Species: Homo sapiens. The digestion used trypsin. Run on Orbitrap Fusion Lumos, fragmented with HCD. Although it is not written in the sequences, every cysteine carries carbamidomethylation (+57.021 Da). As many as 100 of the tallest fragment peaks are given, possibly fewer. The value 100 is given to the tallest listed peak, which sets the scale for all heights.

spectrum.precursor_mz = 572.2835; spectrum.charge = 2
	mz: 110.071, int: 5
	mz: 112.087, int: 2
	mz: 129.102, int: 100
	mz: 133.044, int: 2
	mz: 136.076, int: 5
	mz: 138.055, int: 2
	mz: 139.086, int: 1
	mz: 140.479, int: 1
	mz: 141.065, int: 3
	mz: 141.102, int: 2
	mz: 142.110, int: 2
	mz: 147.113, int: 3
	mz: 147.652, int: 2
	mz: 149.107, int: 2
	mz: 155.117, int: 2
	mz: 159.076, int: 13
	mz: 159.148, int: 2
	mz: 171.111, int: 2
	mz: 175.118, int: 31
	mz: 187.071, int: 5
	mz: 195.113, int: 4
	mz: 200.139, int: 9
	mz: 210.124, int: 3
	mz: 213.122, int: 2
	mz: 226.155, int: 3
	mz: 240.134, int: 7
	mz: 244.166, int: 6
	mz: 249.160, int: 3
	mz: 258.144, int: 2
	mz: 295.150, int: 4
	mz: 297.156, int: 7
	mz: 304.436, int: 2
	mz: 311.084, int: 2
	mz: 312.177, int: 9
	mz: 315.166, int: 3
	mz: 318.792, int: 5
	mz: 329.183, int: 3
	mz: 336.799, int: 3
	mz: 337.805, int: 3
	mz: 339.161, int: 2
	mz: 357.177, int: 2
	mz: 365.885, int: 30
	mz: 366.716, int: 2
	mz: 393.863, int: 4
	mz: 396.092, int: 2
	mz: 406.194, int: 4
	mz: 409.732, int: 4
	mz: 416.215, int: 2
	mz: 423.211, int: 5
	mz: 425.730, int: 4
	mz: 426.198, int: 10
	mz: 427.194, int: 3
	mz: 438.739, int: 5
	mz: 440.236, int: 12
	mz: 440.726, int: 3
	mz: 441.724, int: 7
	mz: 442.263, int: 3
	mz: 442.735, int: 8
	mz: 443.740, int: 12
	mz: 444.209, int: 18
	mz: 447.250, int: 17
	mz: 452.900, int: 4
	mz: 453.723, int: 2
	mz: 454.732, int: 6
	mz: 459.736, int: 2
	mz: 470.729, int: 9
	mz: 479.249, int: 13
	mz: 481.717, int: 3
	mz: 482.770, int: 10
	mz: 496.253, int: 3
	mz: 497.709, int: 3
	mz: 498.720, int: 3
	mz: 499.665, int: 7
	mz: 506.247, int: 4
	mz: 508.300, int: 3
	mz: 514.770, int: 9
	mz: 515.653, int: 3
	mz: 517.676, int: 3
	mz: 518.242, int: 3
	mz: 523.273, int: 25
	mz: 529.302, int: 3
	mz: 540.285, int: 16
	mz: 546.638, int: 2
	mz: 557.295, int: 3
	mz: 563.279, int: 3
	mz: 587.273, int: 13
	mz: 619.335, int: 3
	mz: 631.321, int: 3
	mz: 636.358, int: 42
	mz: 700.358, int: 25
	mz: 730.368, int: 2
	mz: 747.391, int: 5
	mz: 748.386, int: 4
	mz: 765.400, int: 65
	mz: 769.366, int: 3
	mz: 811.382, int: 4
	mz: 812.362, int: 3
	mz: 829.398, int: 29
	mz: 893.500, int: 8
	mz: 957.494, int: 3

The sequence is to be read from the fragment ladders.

Given a precursor m/z of 572.2835 and a charge of 2+, the neutral mass equals 1142.552 Da.

Take water plus a proton (19.018) as the start and read the y series from the C-terminus:
y1 175.118: +156.100 = R
y2 312.177: +137.059 = H
y3 440.236: +128.059 = Q
y4 587.273: +147.037 = M(+15.99)
y5 700.358: +113.085 = L/I
y6 829.398: +129.040 = E
y7 957.494: +128.096 = K
From the final y ion to the full peptide (MH+): 186.07 = possibly W, or A + D, or E + G (order not shown)

b ladder as read from the N-terminus, with a proton (1.007) as the base:
b 187.071: +186.064 = possibly W, or A + D, or E + G (order not shown)
b 315.166: +128.095 = K
b 444.209: +129.043 = E
b 557.295: +113.086 = L/I

These singly charged ions give only part of the sequence: [186.064]KELM(+15.99)QHR. Each L may be isoleucine.

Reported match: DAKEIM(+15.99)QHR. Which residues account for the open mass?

186.064 = DA (calculated 186.064)
The peptide's calculated mass is 1142.550 Da.

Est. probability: 99%
Annotated peaks: 110.071 H immonium, 112.087 R-NH3 immonium, 159.076 a2, 175.118 y1, 187.071 b2, 295.150 y2-NH3, 297.156 b3-H2O, 312.177 y2, 315.166 b3, 329.183 int AKE, 406.194 y6-H2O++, 416.215 a4, 423.211 y3-NH3, 426.198 b4-H2O, 440.236 y3, 442.263 int AKEI, 444.209 b4, 447.250 y7-CH4SO++, 479.249 y7++, 482.770 y8-CH4SO++, 514.770 y8++, 523.273 y4-CH4SO, 529.302 a5, 540.285 p-CH4SO++, 557.295 b5, 563.279 p-H2O++, 587.273 y4, 636.358 y5-CH4SO, 700.358 y5, 765.400 y6-CH4SO, 811.382 y6-H2O, 812.362 y6-NH3, 829.398 y6, 893.500 y7-CH4SO, 957.494 y7